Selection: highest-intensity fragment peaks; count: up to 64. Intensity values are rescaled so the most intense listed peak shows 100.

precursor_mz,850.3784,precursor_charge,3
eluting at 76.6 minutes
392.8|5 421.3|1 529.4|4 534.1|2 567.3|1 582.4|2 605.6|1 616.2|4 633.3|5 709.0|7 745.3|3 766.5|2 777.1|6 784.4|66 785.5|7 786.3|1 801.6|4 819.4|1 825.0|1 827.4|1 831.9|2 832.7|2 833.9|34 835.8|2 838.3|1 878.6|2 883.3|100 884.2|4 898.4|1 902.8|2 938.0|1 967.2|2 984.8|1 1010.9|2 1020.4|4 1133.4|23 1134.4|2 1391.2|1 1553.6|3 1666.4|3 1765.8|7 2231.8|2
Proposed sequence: C[Pyro-carbamidomethyl]RNPAYC[Carbamidomethyl]DIPC[Carbamidomethyl]YLVPASPC[Carbamidomethyl]PR - less likely, 35%; else none of these - more likely than not, 65%
Precursor neutral mass: 2548.113 Da
Labelled peaks:
- 392.8: y7^2+
- 529.4: y4
- 616.2: y5
- 709.0: y12^2+
- 745.3: b6
- 766.5: y7-18
- 777.1: b12^2+
- 784.4: y7
- 785.5: y7 isotope
- 833.9: b13^2+
- 883.3: y8 or b14^2+
- 1020.4: b8
- 1133.4: b9
- 1134.4: b9 isotope
- 1553.6: b12
- 1765.8: b14

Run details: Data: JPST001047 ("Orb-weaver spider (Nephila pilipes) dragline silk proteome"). The sample was obtained from Nephila pilipes. Recorded for this sample: material: dragline silk. Enzymatic digestion was performed using trypsin. Tandem mass spectra were obtained on LTQ Orbitrap. Fragment m/z values are accurate only to about 0.5.